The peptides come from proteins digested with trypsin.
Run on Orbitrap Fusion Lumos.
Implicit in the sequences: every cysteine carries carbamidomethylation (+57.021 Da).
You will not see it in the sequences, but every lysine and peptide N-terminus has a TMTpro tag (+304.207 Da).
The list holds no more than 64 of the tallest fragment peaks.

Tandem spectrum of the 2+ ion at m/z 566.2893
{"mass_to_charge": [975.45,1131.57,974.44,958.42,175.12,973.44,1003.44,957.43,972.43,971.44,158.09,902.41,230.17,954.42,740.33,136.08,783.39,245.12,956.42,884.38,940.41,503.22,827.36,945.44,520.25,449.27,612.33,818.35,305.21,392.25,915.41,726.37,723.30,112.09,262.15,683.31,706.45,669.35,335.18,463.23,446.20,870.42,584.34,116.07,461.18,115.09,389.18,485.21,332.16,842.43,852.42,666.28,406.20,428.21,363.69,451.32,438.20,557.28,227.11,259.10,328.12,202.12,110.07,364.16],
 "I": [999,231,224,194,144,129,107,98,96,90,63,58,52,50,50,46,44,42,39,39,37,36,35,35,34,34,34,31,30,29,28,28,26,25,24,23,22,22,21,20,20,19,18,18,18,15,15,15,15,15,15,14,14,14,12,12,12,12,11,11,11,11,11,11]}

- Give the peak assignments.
  y1 +R	175.12
y2 +S	262.15
y4 +GS	406.20
y5 +G	463.23
y6 +G	520.25
b3 +YGS	612.33
b4 +G	669.35
b5 +G	726.37
b6 +G	783.39
b7 +S	870.42
y1-NH3	158.09
y2-NH3	245.12
y3-NH3	332.16
y4-NH3	389.18
y5-NH3	446.20
y6-NH3	503.22
b7-H2O	852.42
a3	584.34
a7	842.43
parent-H2O++	557.28
parent	1131.57
R-NH3 immonium	112.09
Y immonium	136.08
whole tag	305.21

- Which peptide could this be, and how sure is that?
  * YGSGGGSSR | 99%

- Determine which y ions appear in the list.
  y1, y2, y4, y5 and y6.

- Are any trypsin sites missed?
  Count: 0.